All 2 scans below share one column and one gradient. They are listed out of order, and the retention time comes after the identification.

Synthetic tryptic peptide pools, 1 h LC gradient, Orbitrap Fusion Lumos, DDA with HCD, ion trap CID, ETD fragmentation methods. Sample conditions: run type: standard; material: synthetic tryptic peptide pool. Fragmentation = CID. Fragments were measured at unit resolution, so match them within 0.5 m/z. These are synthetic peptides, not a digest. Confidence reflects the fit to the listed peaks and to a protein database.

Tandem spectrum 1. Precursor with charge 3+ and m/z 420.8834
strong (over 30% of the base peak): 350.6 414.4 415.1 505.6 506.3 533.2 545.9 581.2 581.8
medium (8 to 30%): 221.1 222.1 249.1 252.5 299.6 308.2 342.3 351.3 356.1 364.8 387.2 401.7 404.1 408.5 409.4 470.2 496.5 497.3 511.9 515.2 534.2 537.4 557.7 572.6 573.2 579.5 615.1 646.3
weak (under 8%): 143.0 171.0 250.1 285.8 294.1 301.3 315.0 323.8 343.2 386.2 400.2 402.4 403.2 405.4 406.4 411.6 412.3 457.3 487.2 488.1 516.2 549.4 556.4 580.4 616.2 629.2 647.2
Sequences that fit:
  VARC(+57.02)QLEQEK: very strong
Fragment ions: 404.1 y3 | 533.2 y4 | 646.3 y5 | 323.8 y5^2 | 545.9 y8^2 | 581.2 y9^2 | 171.0 b2 | 487.2 b4 | 615.1 b5 | 308.2 b5^2 | 364.8 b6^2 | 557.7 b9^2 | 515.2 y4-18 | 470.2 b4-17 | 143.0 a2 | 534.2 y4 isotope | 616.2 b5 isotope | 647.2 y5 isotope
RT: 12.7 min

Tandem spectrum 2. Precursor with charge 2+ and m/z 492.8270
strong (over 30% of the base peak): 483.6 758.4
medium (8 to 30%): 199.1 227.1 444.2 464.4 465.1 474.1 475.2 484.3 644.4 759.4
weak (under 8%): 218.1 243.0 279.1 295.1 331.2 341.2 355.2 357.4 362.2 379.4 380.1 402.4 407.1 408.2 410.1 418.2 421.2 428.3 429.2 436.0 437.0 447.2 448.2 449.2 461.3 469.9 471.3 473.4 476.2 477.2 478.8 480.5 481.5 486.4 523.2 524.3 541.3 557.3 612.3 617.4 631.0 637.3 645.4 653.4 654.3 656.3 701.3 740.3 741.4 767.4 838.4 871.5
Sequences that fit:
  LLNSLILAK: very strong
Fragment ions: 218.1 y2 | 331.2 y3 | 444.2 y4 | 557.3 y5 | 644.4 y6 | 758.4 y7 | 871.5 y8 | 227.1 b2 | 341.2 b3 | 428.3 b4 | 541.3 b5 | 654.3 b6 | 767.4 b7 | 838.4 b8 | 410.1 b4-18 | 523.2 b5-18 | 637.3 b6-17 | 199.1 a2 | 483.6 precursor-18^2 | 645.4 y6 isotope | 759.4 y7 isotope
RT: 48.1 min